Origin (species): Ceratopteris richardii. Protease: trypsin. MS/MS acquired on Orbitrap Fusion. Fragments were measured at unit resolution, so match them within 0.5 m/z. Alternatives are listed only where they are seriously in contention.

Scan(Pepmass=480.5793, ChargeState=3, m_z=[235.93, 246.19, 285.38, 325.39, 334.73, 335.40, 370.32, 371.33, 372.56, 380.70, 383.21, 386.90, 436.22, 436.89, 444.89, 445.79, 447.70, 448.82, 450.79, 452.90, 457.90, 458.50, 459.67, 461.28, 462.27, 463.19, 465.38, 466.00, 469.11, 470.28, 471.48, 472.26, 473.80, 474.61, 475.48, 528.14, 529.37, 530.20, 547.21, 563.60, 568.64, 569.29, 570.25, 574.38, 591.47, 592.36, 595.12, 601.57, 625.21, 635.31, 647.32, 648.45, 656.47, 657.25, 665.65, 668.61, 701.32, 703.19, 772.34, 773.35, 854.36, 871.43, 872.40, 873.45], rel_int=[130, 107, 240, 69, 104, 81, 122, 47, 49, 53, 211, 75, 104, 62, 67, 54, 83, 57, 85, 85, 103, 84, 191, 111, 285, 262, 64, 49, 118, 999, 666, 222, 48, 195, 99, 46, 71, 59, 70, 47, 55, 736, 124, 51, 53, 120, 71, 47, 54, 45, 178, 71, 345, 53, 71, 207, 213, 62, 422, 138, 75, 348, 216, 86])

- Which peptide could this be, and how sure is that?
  {"KEQDEAAVVSHAR": "confident, 99%"}

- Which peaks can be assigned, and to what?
  246.19 (y(2)), 285.38 (y(5)^2), 334.73 (y(6)^2), 370.32 (y(7)^2), 383.21 (y(3)), 386.90 (b(7)^2), 436.22 (b(8)^2), 461.28 (y(9)-H2O^2), 470.28 (y(4)), 474.61 (precursor-H2O^3), 529.37 (b(10)^2), 569.29 (y(5)), 570.25 (y(5) M+1), 656.47 (y(12)^2), 701.32 (b(6)), 772.34 (b(7)), 773.35 (b(7) M+1), 854.36 (b(8)-NH3), 871.43 (b(8)), 872.40 (b(8) M+1)